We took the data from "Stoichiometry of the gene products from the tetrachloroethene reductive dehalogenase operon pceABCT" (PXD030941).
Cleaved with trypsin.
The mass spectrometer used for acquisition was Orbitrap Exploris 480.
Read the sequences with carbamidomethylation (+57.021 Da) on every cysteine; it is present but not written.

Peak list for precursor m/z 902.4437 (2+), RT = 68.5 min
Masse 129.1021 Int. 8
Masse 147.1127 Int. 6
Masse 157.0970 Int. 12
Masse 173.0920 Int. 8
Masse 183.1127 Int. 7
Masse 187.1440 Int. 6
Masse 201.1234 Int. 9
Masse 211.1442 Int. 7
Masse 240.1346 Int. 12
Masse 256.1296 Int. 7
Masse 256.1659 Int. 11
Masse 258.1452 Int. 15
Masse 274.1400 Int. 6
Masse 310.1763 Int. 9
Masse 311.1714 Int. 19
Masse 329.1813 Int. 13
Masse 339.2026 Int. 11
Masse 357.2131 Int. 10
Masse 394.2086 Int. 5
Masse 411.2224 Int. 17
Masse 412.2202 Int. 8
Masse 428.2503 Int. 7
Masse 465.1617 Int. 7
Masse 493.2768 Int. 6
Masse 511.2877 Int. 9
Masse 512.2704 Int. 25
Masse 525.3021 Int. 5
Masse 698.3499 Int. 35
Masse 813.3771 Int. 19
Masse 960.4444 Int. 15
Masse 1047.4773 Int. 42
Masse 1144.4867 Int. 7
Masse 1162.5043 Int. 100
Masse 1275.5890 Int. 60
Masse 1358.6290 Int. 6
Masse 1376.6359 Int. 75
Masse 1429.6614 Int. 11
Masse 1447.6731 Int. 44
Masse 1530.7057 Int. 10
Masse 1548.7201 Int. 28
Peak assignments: [(147.1127, "y(1)"), (310.1763, "y(2)"), (411.2224, "y(3)"), (512.2704, "y(4)"), (698.3499, "y(5)"), (813.3771, "y(6)"), (960.4444, "y(7)"), (1047.4773, "y(8)"), (1162.5043, "y(9)"), (1275.5890, "y(10)"), (1376.6359, "y(11)"), (1447.6731, "y(12)"), (1548.7201, "y(13)"), (157.0970, "b(2)"), (256.1659, "b(3)"), (357.2131, "b(4)"), (428.2503, "b(5)"), (1144.4867, "y(9)-H2O"), (1358.6290, "y(11)-H2O"), (1429.6614, "y(12)-H2O"), (1530.7057, "y(13)-H2O"), (339.2026, "b(4)-H2O"), (511.2877, "b(6)-H2O"), (129.1021, "a(2)"), (173.0920, "int TA"), (183.1127, "int VT-H2O"), (201.1234, "int VT"), (240.1346, "int GVT-H2O"), (256.1296, "int TAT-H2O"), (258.1452, "int GVT"), (274.1400, "int TAT"), (329.1813, "int GVTA"), (465.1617, "int DSFD")]
Potential peptides:
  VGVTATIDSFDWTTYK: near certain, 99%
PTMs: none
Calculated mass: 1802.8727 Da
Share of listed intensity explained: 92%
Backbone bonds with an ion: 14 of 15
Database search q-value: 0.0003
Neutral mass: 1802.873 Da